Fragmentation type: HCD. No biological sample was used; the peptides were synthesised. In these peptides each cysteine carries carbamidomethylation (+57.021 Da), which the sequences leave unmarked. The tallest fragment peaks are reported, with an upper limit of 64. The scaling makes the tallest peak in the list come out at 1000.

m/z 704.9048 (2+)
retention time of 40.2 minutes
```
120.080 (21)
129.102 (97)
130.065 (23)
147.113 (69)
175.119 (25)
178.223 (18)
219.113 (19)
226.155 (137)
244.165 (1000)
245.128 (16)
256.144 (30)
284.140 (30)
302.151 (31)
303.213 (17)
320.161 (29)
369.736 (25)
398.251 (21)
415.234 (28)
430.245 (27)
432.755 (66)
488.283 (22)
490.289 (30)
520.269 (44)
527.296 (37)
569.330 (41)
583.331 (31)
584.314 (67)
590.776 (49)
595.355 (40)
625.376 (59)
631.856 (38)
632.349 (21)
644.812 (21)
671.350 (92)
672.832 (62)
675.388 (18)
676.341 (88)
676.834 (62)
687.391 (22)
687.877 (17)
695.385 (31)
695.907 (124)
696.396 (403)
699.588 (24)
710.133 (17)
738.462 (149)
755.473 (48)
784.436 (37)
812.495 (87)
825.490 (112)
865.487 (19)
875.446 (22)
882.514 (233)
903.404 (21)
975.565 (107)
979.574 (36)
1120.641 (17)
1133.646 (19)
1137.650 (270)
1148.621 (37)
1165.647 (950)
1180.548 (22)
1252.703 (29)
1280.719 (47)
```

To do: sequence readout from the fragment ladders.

Converting the precursor at m/z 704.9048 (2+) to neutral mass gives 1407.795 Da.

For the y series, read from the C-terminus and start from water plus a proton (19.018):
y1 147.113: +128.095 = K
y2 244.165: +97.052 = P
y3 430.245: +186.080 = W
y4 527.296: +97.051 = P
y5 584.314: +57.018 = G
y6 671.350: +87.036 = S
y7 784.436: +113.086 = L/I
y 1252.703: +468.267 = residues left unassigned
The whole peptide (MH+) lies 156.10 above the last y ion, matching R

From the N-terminus, the b series, with one proton (1.007) as its origin:
b 398.251: +397.244 = residues left unassigned
b 625.376: +227.125 = a gap that could be A + R, or L/I + N, or Q + V
b 738.462: +113.086 = L/I
b 825.490: +87.028 = S
b 882.514: +57.024 = G
b 979.574: +97.060 = P
b 1165.647: +186.073 = W
The whole peptide (MH+ - H2O) lies 225.14 above the last b ion, matching a gap that could be K + P

From b 398.251, y 1252.703 and the neutral mass: 241.14 = a gap that could be L/I + Q

That gives R{241.14}{227.125}LSGPWPK; these steps do not settle the rest. Leu and Ile weigh the same, so both are written L.

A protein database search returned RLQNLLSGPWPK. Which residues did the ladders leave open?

LQ accounts for the 241.14 gap (calc. 241.143).
NL accounts for the 227.125 gap (calc. 227.127).
Peptide mass: 1407.799 Da (calculated).

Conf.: 0.99
Annotated peaks:
y(1) 147.113
y(2) 244.165
y(3) 430.245
y(4) 527.296
y(5) 584.314
y(6) 671.350
y(7) 784.436
y(11) 1252.703
b(3) 398.251
b(5) 625.376
b(6) 738.462
b(6)^2 369.736
b(7) 825.490
b(8) 882.514
b(9) 979.574
b(9)^2 490.289
b(10) 1165.647
b(10)^2 583.331
b(11)^2 631.856
y(1)-H2O 129.102
y(2)-H2O 226.155
b(8)-NH3 865.487
b(8)-H2O^2 432.755
b(10)-NH3 1148.621
a(10) 1137.650
prec-H2O^2 695.907
prec-NH3^2 696.396
internal-PW-CO 256.144
internal-PW 284.140
Apparently also in the isolation window: FATIYGPLLEKR, charge 2, m/z 704.40; its peaks: y(1) 175.119, b(2) 219.113, y(2) 303.213, b(3) 320.161, y(6) 755.473, y(7) 812.495, y(8) 975.565